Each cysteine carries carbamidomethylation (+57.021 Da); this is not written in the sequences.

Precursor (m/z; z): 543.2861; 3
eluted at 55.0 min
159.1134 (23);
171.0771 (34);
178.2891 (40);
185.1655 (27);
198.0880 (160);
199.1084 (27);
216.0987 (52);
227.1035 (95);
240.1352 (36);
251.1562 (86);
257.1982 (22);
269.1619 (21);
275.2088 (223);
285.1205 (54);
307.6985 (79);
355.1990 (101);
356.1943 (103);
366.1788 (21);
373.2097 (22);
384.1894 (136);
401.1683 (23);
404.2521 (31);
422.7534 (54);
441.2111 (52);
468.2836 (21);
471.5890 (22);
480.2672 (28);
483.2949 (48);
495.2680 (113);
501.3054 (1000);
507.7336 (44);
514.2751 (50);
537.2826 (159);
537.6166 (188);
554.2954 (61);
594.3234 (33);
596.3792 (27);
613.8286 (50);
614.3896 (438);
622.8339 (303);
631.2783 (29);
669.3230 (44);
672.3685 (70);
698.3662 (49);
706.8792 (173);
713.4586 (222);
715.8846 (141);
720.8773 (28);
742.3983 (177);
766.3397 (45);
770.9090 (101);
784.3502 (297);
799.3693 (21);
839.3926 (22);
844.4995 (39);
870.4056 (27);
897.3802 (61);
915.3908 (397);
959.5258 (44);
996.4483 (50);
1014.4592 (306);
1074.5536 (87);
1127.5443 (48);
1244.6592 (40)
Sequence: SGAS(-18.01)VGIDDMVIPEKK
Reliability: strong, 90%
Theoretical neutral mass: 1626.8287 Da | Explained intensity: 93% | Protein match: DNA-directed RNA polymerase subunit beta' (rpoC, P0A8T8) | Stretches of unproven order: none
Fragment annotation:
159.1134 (23) = unknown;
171.0771 (34) = unknown;
178.2891 (40) = unknown;
185.1655 (27) = unknown;
198.0880 (160) = b(3)-H2O;
199.1084 (27) = internal-PE-CO;
216.0987 (52) = b(3);
227.1035 (95) = internal-PE;
240.1352 (36) = internal-AS(-18.01)V;
251.1562 (86) = y(4)^2;
257.1982 (22) = y(2)-H2O;
269.1619 (21) = unknown;
275.2088 (223) = y(2);
285.1205 (54) = b(4);
307.6985 (79) = y(5)^2;
355.1990 (101) = internal-PEK;
356.1943 (103) = a(5);
366.1788 (21) = b(5)-H2O;
373.2097 (22) = unknown;
384.1894 (136) = b(5);
401.1683 (23) = internal-GIDD;
404.2521 (31) = y(3);
422.7534 (54) = y(7)^2;
441.2111 (52) = b(6);
468.2836 (21) = internal-IPEK;
471.5890 (22) = y(13)^3;
480.2672 (28) = y(8)^2;
483.2949 (48) = y(4)-H2O;
495.2680 (113) = y(14)^3;
501.3054 (1000) = y(4);
507.7336 (44) = unknown;
514.2751 (50) = y(15)^3;
537.2826 (159) = precursor-H2O^3;
537.6166 (188) = precursor-H2O^3 M+1;
554.2954 (61) = b(7);
594.3234 (33) = y(10)^2;
596.3792 (27) = y(5)-H2O;
613.8286 (50) = y(11)-H2O^2;
614.3896 (438) = y(5);
622.8339 (303) = y(11)^2;
631.2783 (29) = unknown;
669.3230 (44) = b(8);
672.3685 (70) = y(12)^2;
698.3662 (49) = y(13)-NH3^2;
706.8792 (173) = y(13)^2;
713.4586 (222) = y(6);
715.8846 (141) = unknown;
720.8773 (28) = unknown;
742.3983 (177) = y(14)^2;
766.3397 (45) = b(9)-H2O;
770.9090 (101) = y(15)^2;
784.3502 (297) = b(9);
799.3693 (21) = unknown;
839.3926 (22) = unknown;
844.4995 (39) = y(7);
870.4056 (27) = unknown;
897.3802 (61) = b(10)-H2O;
915.3908 (397) = b(10);
959.5258 (44) = y(8);
996.4483 (50) = b(11)-H2O;
1014.4592 (306) = b(11);
1074.5536 (87) = y(9);
1127.5443 (48) = b(12);
1244.6592 (40) = y(11)

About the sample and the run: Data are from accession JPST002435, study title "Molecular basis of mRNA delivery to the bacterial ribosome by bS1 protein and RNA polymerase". The sample was sourced from Escherichia coli. Recorded for this sample: fraction: peptide SEC fraction 10. Peptides were produced with trypsin as the protease. Mass spectrometer Orbitrap Fusion Lumos, fragmentation HCD.